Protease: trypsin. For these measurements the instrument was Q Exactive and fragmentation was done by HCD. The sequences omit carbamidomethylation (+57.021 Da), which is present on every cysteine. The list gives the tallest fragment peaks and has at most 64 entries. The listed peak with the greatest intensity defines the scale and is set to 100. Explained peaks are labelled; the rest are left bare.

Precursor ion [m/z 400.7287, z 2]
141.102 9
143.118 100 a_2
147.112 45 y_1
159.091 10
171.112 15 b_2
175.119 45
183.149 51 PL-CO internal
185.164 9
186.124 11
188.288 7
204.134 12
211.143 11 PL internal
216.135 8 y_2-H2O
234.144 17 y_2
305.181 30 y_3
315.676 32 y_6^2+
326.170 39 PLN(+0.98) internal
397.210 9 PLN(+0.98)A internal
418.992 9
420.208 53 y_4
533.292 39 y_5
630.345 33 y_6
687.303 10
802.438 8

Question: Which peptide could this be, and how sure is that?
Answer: AVPLN(+0.98)ASK
Confidence: almost certain
Alternative assignments: none

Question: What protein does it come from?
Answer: Vesicle-associated membrane protein-associated protein A (VAPA, Q9P0L0), residues 147 to 154.

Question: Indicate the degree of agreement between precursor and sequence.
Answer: From the calculated m/z, 400.7293, an error of -1.4 ppm follows.